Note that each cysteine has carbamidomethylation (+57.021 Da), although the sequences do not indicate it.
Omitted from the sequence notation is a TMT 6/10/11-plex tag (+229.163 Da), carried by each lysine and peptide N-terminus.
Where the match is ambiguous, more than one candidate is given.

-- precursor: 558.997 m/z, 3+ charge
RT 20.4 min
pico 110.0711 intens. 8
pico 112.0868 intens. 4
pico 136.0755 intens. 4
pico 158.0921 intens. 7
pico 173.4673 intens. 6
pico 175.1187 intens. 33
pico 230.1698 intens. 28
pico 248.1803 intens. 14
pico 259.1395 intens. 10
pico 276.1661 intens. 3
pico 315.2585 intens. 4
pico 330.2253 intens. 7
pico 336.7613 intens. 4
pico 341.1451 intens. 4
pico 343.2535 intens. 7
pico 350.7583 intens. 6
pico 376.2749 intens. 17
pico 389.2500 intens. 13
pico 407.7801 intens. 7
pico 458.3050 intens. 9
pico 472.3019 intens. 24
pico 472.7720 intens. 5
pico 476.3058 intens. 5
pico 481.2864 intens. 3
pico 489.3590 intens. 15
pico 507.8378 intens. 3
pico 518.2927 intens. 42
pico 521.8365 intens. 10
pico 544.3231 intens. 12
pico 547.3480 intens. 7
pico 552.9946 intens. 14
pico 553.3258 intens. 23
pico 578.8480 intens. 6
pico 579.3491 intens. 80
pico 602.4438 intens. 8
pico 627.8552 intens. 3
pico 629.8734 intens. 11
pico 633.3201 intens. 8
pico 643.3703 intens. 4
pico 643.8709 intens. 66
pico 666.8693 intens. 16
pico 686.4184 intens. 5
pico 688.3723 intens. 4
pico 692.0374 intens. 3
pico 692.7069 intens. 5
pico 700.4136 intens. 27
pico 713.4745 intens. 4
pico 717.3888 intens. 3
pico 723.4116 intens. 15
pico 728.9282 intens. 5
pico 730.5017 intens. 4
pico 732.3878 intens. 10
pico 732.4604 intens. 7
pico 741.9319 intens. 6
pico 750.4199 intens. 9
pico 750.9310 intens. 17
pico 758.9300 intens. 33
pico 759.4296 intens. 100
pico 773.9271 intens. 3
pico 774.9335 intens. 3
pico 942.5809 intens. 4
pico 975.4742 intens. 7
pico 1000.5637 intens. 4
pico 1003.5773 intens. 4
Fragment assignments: 175.1187 y1 | 276.1661 y2 | 389.2500 y3 | 518.2927 y4 | 633.3201 y5 | 732.3878 y6 | 975.4742 y8 | 666.8693 y9++ | 343.2535 b1 | 350.7583 b2++ | 407.7801 b3++ | 472.3019 b4++ | 521.8365 b5++ | 579.3491 b6++ | 643.8709 b7++ | 700.4136 b8++ | 750.9310 b9++ | 158.0921 y1-NH3 | 259.1395 y2-NH3 | 741.9319 b9-H2O++ | 315.2585 a1 | 552.9946 precursor-H2O+++ | 553.3258 precursor-NH3+++ | 112.0868 imm R-NH3 | 230.1698 cleaved tag
Peptide: LKNEVDELTR (99%)
Molecular formula: C67[13C]8H129N17[15N]2O23 | Calculated monoisotopic mass: 1673.9718 Da | Share of listed intensity explained: 56% | Cleavages seen: 9 of 9 | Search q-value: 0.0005 | Taxon: Chaetomium thermophilum

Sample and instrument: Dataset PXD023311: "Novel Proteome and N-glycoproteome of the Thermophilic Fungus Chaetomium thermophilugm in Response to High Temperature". The sample analysed here came from Thermochaetoides thermophila. Sample conditions: strain: CGMCC 3.17990; material: mycelium; medium: CCM medium; time: 3 days growth; temperature: 30, 50 and 55 °C mixed in one TMT set; fraction: 16. Proteins were digested with trypsin. The measurements used Q Exactive Plus as the mass spectrometer and HCD for fragmentation.